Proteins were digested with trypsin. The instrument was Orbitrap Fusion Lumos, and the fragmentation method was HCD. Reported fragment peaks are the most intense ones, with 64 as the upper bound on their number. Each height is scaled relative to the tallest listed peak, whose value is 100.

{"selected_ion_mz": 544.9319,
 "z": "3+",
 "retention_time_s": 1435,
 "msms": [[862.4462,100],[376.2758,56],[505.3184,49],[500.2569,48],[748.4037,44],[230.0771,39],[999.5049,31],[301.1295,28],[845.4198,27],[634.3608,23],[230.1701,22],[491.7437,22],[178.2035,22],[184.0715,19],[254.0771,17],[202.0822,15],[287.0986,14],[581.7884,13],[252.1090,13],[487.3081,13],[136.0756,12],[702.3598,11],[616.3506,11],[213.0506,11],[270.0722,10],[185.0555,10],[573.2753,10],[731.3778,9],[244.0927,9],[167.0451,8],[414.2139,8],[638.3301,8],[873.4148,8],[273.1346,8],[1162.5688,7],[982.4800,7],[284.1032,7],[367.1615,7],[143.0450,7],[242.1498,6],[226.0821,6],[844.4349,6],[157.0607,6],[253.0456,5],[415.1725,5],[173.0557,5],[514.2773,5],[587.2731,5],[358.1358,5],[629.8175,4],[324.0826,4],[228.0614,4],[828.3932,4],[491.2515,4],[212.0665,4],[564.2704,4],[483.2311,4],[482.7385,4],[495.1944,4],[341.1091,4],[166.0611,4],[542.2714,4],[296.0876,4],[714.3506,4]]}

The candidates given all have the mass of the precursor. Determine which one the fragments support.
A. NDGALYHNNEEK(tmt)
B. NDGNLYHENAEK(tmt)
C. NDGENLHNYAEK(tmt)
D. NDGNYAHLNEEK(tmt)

A
The number of matched b and y ions is 14 for A, 5 for B, 5 for C and 7 for D.

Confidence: 0.99
Annotation: {"y1": 376.28, "y2": 505.32, "y3": 634.36, "y4": 748.40, "y5": 862.45, "y6": 999.50, "y6²⁺": 500.26, "y7": 1162.57, "y7²⁺": 581.79, "y8²⁺": 638.33, "y10²⁺": 702.36, "b2": 230.08, "b3": 287.10, "b4": 358.14, "y2-H2O": 487.31, "y3-H2O": 616.35, "y4-NH3": 731.38, "y5-H2O": 844.43, "y5-NH3": 845.42, "y6-NH3": 982.48, "y6-H2O²⁺": 491.25, "y6-NH3²⁺": 491.74, "y7-NH3²⁺": 573.28, "y8-NH3²⁺": 629.82, "b2-H2O": 212.07, "b2-NH3": 213.05, "b3-NH3": 270.07, "b4-NH3": 341.11, "a2": 202.08, "int(DG)": 173.06, "int(NE-H2O)": 226.08, "int(GAL)": 242.15, "int(NE)": 244.09, "int(HN)": 252.11, "int(YH-CO)": 273.13, "int(YH)": 301.13, "int(LYH)": 414.21, "int(YHN)": 415.17, "int(HNNE)": 495.19, "Imm-Y": 136.08, "cleaved tag": 230.17}